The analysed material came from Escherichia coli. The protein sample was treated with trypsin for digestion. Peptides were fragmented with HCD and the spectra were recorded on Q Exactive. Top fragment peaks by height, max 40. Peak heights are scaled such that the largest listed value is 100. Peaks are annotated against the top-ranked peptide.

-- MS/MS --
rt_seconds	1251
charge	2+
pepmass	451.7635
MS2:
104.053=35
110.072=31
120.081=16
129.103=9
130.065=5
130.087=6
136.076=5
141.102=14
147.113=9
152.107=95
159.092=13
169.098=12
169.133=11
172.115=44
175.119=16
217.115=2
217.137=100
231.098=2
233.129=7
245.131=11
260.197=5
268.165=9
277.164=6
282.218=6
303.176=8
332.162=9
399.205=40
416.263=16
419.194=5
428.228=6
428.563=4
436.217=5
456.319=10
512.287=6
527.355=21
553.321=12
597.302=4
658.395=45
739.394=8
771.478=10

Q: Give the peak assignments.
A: 147.113 -> y(1), 260.197 -> y(2), 456.319 -> y(3), 527.355 -> y(4), 658.395 -> y(5), 771.478 -> y(6), 245.131 -> b(2), 129.103 -> y(1)-H2O, 130.087 -> y(1)-NH3, 739.394 -> b(6)-NH3, 217.137 -> a(2), 399.205 -> int. MAK[Crotonyl], 512.287 -> int. IMAK[Crotonyl], 104.053 -> Imm-M

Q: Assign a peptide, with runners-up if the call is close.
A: MIMAK[Crotonyl]LK
Posterior probability: 99%